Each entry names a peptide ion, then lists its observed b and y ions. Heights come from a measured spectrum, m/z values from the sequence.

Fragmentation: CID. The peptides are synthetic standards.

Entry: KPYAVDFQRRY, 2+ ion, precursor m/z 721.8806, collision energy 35
- mz:226.155 ab:4 b2
- mz:280.166 ab:1 b5 2+
- mz:338.182 ab:6 y2
- mz:385.209 ab:7 y5 2+
- mz:389.218 ab:4 b3
- mz:411.213 ab:1 b7 2+
- mz:460.255 ab:5 b4
- mz:475.243 ab:1 b8 2+
- mz:492.257 ab:1 y7 2+
- mz:494.283 ab:2 y3
- mz:527.775 ab:20 y8 2+
- mz:553.293 ab:2 b9 2+
- mz:559.324 ab:9 b5
- mz:609.307 ab:54 y9 2+
- mz:622.342 ab:29 y4
- mz:631.344 ab:100 b10 2+
- mz:657.833 ab:32 y10 2+
- mz:674.351 ab:98 b6
- mz:769.410 ab:99 y5
- mz:821.419 ab:3 b7
- mz:884.437 ab:6 y6
- mz:949.478 ab:3 b8
- mz:983.506 ab:3 y7
- mz:1054.543 ab:4 y8
- mz:1105.579 ab:6 b9
- mz:1217.606 ab:2 y9
- mz:1261.680 ab:1 b10
- mz:1314.659 ab:1 y10

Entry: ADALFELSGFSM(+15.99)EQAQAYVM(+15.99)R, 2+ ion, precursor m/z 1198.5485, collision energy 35
- mz:371.193 ab:1 b4
- mz:421.223 ab:22 y3
- mz:518.261 ab:5 b5
- mz:584.286 ab:45 y4
- mz:629.781 ab:2 y10 2+
- mz:647.304 ab:5 b6
- mz:655.323 ab:36 y5
- mz:673.297 ab:2 y11 2+
- mz:746.832 ab:2 y12 2+
- mz:760.388 ab:12 b7
- mz:775.342 ab:3 y13 2+
- mz:783.382 ab:40 y6
- mz:818.858 ab:2 y14 2+
- mz:847.420 ab:13 b8
- mz:854.419 ab:52 y7
- mz:875.400 ab:7 y15 2+
- mz:904.441 ab:10 b9
- mz:939.922 ab:5 y16 2+
- mz:982.477 ab:25 y8
- mz:1013.456 ab:9 y17 2+
- mz:1051.510 ab:52 b10
- mz:1105.516 ab:9 y19 2+
- mz:1111.520 ab:27 y9
- mz:1138.542 ab:25 b11
- mz:1163.030 ab:18 y20 2+
- mz:1258.555 ab:17 y10
- mz:1285.577 ab:8 b12
- mz:1345.588 ab:100 y11
- mz:1414.620 ab:15 b13
- mz:1492.656 ab:29 y12
- mz:1542.678 ab:29 b14
- mz:1549.677 ab:82 y13
- mz:1613.715 ab:30 b15
- mz:1636.709 ab:59 y14
- mz:1741.774 ab:47 b16
- mz:1749.793 ab:20 y15
- mz:1812.811 ab:40 b17
- mz:1878.836 ab:12 y16
- mz:1975.874 ab:33 b18

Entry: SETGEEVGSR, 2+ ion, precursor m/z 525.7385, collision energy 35
- mz:175.119 ab:2 y1
- mz:217.082 ab:27 b2
- mz:262.151 ab:6 y2
- mz:274.145 ab:1 y5 2+
- mz:318.130 ab:12 b3
- mz:319.172 ab:36 y3
- mz:367.177 ab:1 y7 2+
- mz:375.151 ab:2 b4
- mz:417.701 ab:56 y8 2+
- mz:418.241 ab:56 y4
- mz:482.223 ab:4 y9 2+
- mz:504.194 ab:15 b5
- mz:547.283 ab:22 y5
- mz:633.236 ab:9 b6
- mz:676.326 ab:11 y6
- mz:732.305 ab:22 b7
- mz:733.348 ab:41 y7
- mz:789.326 ab:6 b8
- mz:834.395 ab:100 y8
- mz:876.358 ab:3 b9

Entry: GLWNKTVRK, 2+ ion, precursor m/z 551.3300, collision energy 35
- mz:171.113 ab:2 b2
- mz:252.169 ab:1 y4 2+
- mz:300.169 ab:1 b5 2+
- mz:303.214 ab:9 y2
- mz:316.216 ab:1 y5 2+
- mz:357.192 ab:9 b3
- mz:373.238 ab:8 y6 2+
- mz:400.227 ab:1 b7 2+
- mz:402.282 ab:29 y3
- mz:466.277 ab:100 y7 2+
- mz:471.235 ab:8 b4
- mz:478.277 ab:74 b8 2+
- mz:503.330 ab:66 y4
- mz:522.819 ab:8 y8 2+
- mz:599.330 ab:5 b5
- mz:631.425 ab:30 y5
- mz:700.378 ab:5 b6
- mz:745.468 ab:49 y6
- mz:799.446 ab:6 b7
- mz:931.547 ab:12 y7
- mz:955.547 ab:7 b8

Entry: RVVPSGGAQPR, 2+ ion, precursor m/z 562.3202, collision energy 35
- mz:175.119 ab:6 y1
- mz:256.177 ab:8 b2
- mz:270.169 ab:1 b5 2+
- mz:272.172 ab:11 y2
- mz:327.190 ab:14 b7 2+
- mz:355.245 ab:21 b3
- mz:362.709 ab:1 b8 2+
- mz:385.201 ab:8 y8 2+
- mz:400.230 ab:3 y3
- mz:426.738 ab:1 b9 2+
- mz:434.735 ab:3 y9 2+
- mz:452.298 ab:1 b4
- mz:471.267 ab:2 y4
- mz:475.264 ab:1 b10 2+
- mz:484.270 ab:1 y10 2+
- mz:528.289 ab:4 y5
- mz:539.330 ab:10 b5
- mz:585.310 ab:9 y6
- mz:596.352 ab:5 b6
- mz:653.373 ab:13 b7
- mz:672.342 ab:7 y7
- mz:724.410 ab:22 b8
- mz:769.395 ab:77 y8
- mz:852.469 ab:100 b9
- mz:868.464 ab:39 y9
- mz:949.521 ab:19 b10
- mz:967.532 ab:60 y10